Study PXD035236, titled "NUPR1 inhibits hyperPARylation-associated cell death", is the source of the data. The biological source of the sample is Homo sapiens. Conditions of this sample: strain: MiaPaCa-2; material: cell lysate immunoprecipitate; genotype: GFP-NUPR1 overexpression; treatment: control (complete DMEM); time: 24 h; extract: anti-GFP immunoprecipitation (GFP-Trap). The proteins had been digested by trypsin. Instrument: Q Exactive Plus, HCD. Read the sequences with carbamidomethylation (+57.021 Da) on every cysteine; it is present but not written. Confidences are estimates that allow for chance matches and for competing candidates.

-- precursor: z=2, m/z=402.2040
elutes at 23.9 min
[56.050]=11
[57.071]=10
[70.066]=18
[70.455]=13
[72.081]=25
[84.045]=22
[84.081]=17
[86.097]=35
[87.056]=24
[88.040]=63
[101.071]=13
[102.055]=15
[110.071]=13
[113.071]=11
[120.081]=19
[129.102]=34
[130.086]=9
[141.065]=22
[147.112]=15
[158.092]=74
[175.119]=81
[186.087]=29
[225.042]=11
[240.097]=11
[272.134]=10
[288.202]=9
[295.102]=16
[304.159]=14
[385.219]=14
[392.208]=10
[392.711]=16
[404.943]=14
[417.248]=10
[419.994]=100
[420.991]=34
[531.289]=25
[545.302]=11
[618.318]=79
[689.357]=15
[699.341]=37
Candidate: NASNLER [0.99]
Elemental formula: C31H54N12O13; Calculated mass: 802.3933 Da; Precursor mass error: +0.1 ppm; Matched intensity: 42%; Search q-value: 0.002; Precursor neutral mass: 802.393 Da
Peak assignments: 175.119 is y1, 304.159 is y2, 417.248 is y3, 531.289 is y4, 618.318 is y5, 689.357 is y6, 186.087 is b2, 87.056 is a1, 158.092 is a2, 84.045 is immonium E-H2O, 86.097 is immonium L/I, 102.055 is immonium E